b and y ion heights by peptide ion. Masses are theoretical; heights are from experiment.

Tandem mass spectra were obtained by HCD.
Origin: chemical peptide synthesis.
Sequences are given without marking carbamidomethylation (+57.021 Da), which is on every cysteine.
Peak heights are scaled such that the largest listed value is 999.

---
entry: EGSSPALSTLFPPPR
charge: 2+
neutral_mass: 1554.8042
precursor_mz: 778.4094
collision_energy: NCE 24
peak_mz: [466.277, 914.509, 598.345, 1195.683, 613.346, 827.477, 1090.542, 1027.594, 369.224, 726.430, 642.309, 641.861, 361.135, 1098.631, 943.473, 529.225, 729.341, 274.103, 830.389, 272.172, 1282.715, 1187.594, 187.071, 175.119, 685.377, 458.188, 1369.747, 713.888, 1284.647, 1381.700, 549.819]
rel: [999, 347, 321, 284, 248, 138, 128, 117, 107, 76, 76, 62, 58, 48, 44, 28, 23, 20, 18, 17, 17, 13, 11, 11, 9, 8, 6, 4, 2, 2, 2]
assignment: ["y4", "y8", "y11^2", "y11", "y5", "y7", "b11", "y9", "y3", "y6", "b7", "y12^2", "b4", "y10", "b10", "b6", "b8", "b3", "b9", "y2", "y12", "b12", "b2", "y1", "y13^2", "b5", "y13", "y14^2", "b13", "b14", "y10^2"]

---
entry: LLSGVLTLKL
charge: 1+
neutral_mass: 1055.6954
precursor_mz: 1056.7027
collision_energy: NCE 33
peak_mz: [470.297, 260.197, 684.429, 583.381, 474.329, 371.229, 587.413, 227.175, 314.207, 797.513, 373.281, 943.619, 830.535, 743.503, 925.608]
rel: [999, 608, 450, 429, 399, 397, 341, 316, 194, 165, 162, 155, 142, 111, 77]
assignment: ["b5", "y2", "b7", "b6", "y4", "b4", "y5", "b2", "b3", "b8", "y3", "y9", "y8", "y7", "b9"]

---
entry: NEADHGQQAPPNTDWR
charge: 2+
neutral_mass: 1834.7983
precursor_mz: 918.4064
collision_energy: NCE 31
peak_mz: [885.421, 361.198, 951.391, 1269.597, 956.458, 880.354, 788.369, 703.832, 567.216, 1084.517, 624.237, 752.296, 244.093, 175.119, 1212.576, 1475.615, 1406.656, 796.864, 761.345, 476.225, 861.385, 1521.683, 430.157, 577.273]
rel: [999, 744, 379, 342, 296, 220, 158, 141, 141, 128, 116, 91, 90, 90, 82, 74, 64, 61, 43, 39, 36, 34, 34, 26]
assignment: ["y7", "y2", "b9", "y11", "y8", "b8", "y6", "y12^2", "b5", "y9", "b6", "b7", "b2", "y1", "y10", "b14", "y12", "y14^2", "y13^2", "y3", "y15^2", "y13", "b4", "y4"]

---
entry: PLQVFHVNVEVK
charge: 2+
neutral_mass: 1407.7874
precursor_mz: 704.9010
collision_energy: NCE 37
peak_mz: [339.203, 147.113, 211.144, 246.181, 971.531, 824.462, 588.335, 468.259, 722.398, 687.404, 375.224, 486.269, 438.271, 1070.599, 517.793, 821.467]
rel: [999, 800, 665, 447, 400, 354, 342, 325, 299, 257, 250, 138, 126, 97, 80, 79]
assignment: ["b3", "y1", "b2", "y2", "y8", "y7", "y5", "b8^2", "b6", "y6", "y3", "y8^2", "b4", "y9", "b9^2", "b7"]

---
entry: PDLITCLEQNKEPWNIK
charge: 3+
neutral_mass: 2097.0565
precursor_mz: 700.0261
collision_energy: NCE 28
peak_mz: [213.087, 830.412, 326.171, 657.372, 886.954, 943.496, 1001.009, 779.888, 439.255, 786.414, 699.872, 147.113, 374.240, 260.197, 1028.552, 914.509, 540.303, 1285.654, 1156.611, 813.417, 721.353, 643.330, 942.460, 578.809, 1398.738, 919.941, 560.319, 457.758, 514.780, 1659.816, 1070.519, 1441.699, 862.919, 1558.768, 769.880, 1184.562, 976.483, 329.190]
rel: [999, 963, 891, 554, 444, 396, 337, 223, 179, 158, 155, 147, 115, 113, 92, 76, 61, 57, 54, 53, 50, 44, 42, 41, 31, 28, 27, 25, 23, 17, 17, 15, 15, 14, 12, 11, 10, 6]
assignment: ["b2", "y13^2", "b3", "y5", "y14^2", "y15^2", "y16^2", "y12^2", "b4", "y6", "y11^2", "y1", "y3", "y2", "y8", "y7", "b5", "y10", "y9", "b7", "b12^2", "y10^2", "b8", "y9^2", "y11", "b15^2", "y4", "y7^2", "y8^2", "y13", "b9", "b12", "b14^2", "y12", "b13^2", "b10", "b16^2", "y5^2"]

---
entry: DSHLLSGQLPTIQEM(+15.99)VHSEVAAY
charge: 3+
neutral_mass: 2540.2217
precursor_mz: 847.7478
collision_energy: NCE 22
peak_mz: [1145.063, 182.081, 1109.544, 253.118, 1180.581, 951.489, 1060.010, 838.405, 324.155, 795.877, 566.293, 476.248, 575.299, 631.841, 453.209, 760.391, 419.706, 695.870, 1149.590, 776.357, 423.224, 1151.504, 883.443, 1279.562, 696.827, 653.325, 951.973, 852.419, 1262.674, 524.775]
rel: [999, 849, 754, 686, 605, 429, 349, 310, 204, 187, 115, 106, 98, 75, 73, 72, 62, 60, 54, 45, 45, 45, 45, 36, 34, 29, 27, 27, 26, 25]
assignment: ["b21^2", "y1", "b20^2", "y2", "b22^2", "b9", "b19^2", "b8", "y3", "y14^2", "b5", "b9^2", "b11^2", "b12^2", "b4", "b14^2", "b8^2", "b13^2", "b11", "y7", "y4", "y10", "b16^2", "y11", "y12^2", "b6", "b17^2", "y15^2", "b12", "b10^2"]

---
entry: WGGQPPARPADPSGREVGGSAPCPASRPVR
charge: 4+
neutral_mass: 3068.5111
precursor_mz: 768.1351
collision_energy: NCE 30
peak_mz: [646.331, 1133.549, 175.119, 520.277, 770.388, 429.188, 705.867, 1015.993, 656.333, 391.735, 371.240, 763.359, 782.463, 765.882, 740.703, 301.130, 881.117, 850.432, 900.433, 965.807, 968.992, 244.108, 627.822]
rel: [999, 221, 17, 8, 8, 8, 7, 7, 6, 5, 4, 4, 4, 4, 3, 3, 3, 3, 3, 3, 3, 2, 2]
assignment: ["y19^3", "b11", "y1", "y9^2", "y15^2", "b4", "y14^2", "b21^2", "y13^2", "y7^2", "y3", "b23^3", "y7", "b15^2", "y22^3", "b3", "y26^3", "b8", "b27^3", "b29^3", "y19^2", "b2", "y12^2"]

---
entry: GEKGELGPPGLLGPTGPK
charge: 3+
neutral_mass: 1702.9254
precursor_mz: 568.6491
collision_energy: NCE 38
peak_mz: [556.309, 936.551, 669.393, 671.336, 499.287, 839.499, 301.187, 922.463, 244.166, 517.306, 782.477, 372.188, 468.779, 1035.547, 614.314, 501.230, 187.071, 402.235, 315.166, 147.113, 768.389, 384.698, 336.172, 250.147, 461.735, 433.224, 335.200, 865.441, 1203.710]
rel: [999, 800, 624, 485, 368, 333, 217, 185, 174, 135, 119, 116, 93, 81, 72, 66, 59, 57, 52, 42, 36, 32, 22, 22, 17, 13, 9, 9, 8]
assignment: ["y6", "y10", "y7", "b7", "y5", "y9", "y3", "b10", "y2", "y11^2", "y8", "b4", "y10^2", "b11", "b6", "b5", "b2", "y4", "b3", "y1", "b8", "b8^2", "b7^2", "y5^2", "b10^2", "b9^2", "y7^2", "b9", "y13"]

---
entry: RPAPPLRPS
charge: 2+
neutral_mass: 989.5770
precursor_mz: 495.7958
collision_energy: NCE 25
peak_mz: [394.748, 834.483, 203.103, 666.393, 569.341, 632.388, 417.745, 443.275, 254.161, 333.700, 325.198]
rel: [999, 813, 278, 87, 71, 69, 54, 52, 48, 47, 39]
assignment: ["b7^2", "y8", "y2", "y6", "y5", "b6", "y8^2", "b8^2", "b2", "y6^2", "b3"]

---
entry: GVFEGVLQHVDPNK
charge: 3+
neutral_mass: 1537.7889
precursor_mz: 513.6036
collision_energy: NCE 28
peak_mz: [691.857, 553.801, 358.208, 618.323, 157.097, 147.113, 475.756, 709.363, 473.235, 304.166, 950.505, 433.208, 837.421, 572.304, 525.291, 261.156, 1106.595, 419.214, 639.828, 741.391, 131.081]
rel: [999, 936, 635, 466, 227, 131, 129, 120, 97, 80, 73, 72, 68, 55, 47, 42, 40, 28, 24, 24, 17]
assignment: ["y12^2", "y10^2", "y3", "y11^2", "b2", "y1", "y8^2", "y6", "y4", "b3", "y8", "b4", "y7", "y5", "y9^2", "y2", "y10", "y7^2", "b12^2", "y13^2", "y2^2"]

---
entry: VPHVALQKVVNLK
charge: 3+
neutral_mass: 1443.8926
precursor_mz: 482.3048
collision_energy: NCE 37
peak_mz: [572.377, 473.308, 147.113, 700.472, 374.240, 334.187, 624.893, 260.197, 1012.651, 556.364, 197.128, 504.293, 506.829, 617.377, 828.530, 1111.720, 941.614, 437.269, 433.256, 471.311, 673.419, 217.132, 873.531, 745.436, 350.739, 414.769]
rel: [999, 982, 615, 562, 557, 469, 463, 369, 333, 277, 248, 188, 157, 140, 137, 117, 117, 107, 98, 80, 58, 52, 46, 45, 41, 31]
assignment: ["y5", "y4", "y1", "y6", "y3", "b3", "y11^2", "y2", "y9", "y10^2", "b2", "b5", "y9^2", "b6", "y7", "y10", "y8", "b8^2", "b4", "y8^2", "y12^2", "b4^2", "b8", "b7", "y6^2", "y7^2"]

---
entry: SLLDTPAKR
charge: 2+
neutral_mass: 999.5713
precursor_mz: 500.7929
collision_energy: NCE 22
peak_mz: [400.735, 687.378, 201.123, 800.462, 572.352, 471.304, 314.207, 457.277, 429.234, 530.282, 286.679, 175.119, 344.193, 826.467, 698.372, 303.214, 374.251]
rel: [999, 590, 571, 545, 318, 271, 141, 108, 107, 73, 59, 56, 56, 13, 8, 7, 6]
assignment: ["y7^2", "y6", "b2", "y7", "y5", "y4", "b3", "y8^2", "b4", "b5", "y5^2", "y1", "y6^2", "b8", "b7", "y2", "y3"]

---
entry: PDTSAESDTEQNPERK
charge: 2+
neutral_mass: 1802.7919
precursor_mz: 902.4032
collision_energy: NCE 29
peak_mz: [796.363, 1203.560, 529.309, 1332.603, 1001.501, 314.135, 1403.640, 213.087, 1116.528, 771.411, 803.305, 601.246, 853.877, 643.352, 1490.672, 303.214, 829.350, 401.167, 472.204, 900.453, 745.840, 702.323, 1275.497, 1591.719, 1033.396, 1501.593, 688.278, 1161.454, 1706.746, 666.805, 904.353]
rel: [999, 790, 571, 540, 504, 375, 317, 312, 302, 288, 275, 275, 236, 231, 229, 217, 208, 179, 156, 155, 135, 131, 122, 101, 89, 87, 79, 75, 44, 43, 38]
assignment: ["y14^2", "y10", "y4", "y11", "y8", "b3", "y12", "b2", "y9", "y6", "b8", "b6", "y15^2", "y5", "y13", "y2", "b15^2", "b4", "b5", "y7", "y13^2", "y12^2", "b12", "y14", "b10", "b14", "b7", "b11", "y15", "y11^2", "b9"]

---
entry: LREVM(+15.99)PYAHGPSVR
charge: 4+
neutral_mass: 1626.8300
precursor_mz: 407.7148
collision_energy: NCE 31
peak_mz: [498.303, 492.257, 515.294, 723.390, 652.353, 326.680, 399.235, 458.272, 362.198, 443.730, 175.119, 361.219, 229.640, 886.453, 323.173, 645.339, 258.150, 505.589, 328.507, 249.655, 270.192, 488.750, 274.187]
rel: [999, 910, 602, 335, 321, 306, 269, 264, 195, 192, 167, 125, 115, 115, 99, 94, 74, 74, 64, 62, 34, 34, 31]
assignment: ["b4", "y9^2", "y5", "y7", "y6", "y6^2", "b3", "y4", "y7^2", "y8^2", "y1", "y3", "y4^2", "y8", "b5^2", "b5", "y5^2", "y13^3", "y9^3", "b4^2", "b2", "b8^2", "y2"]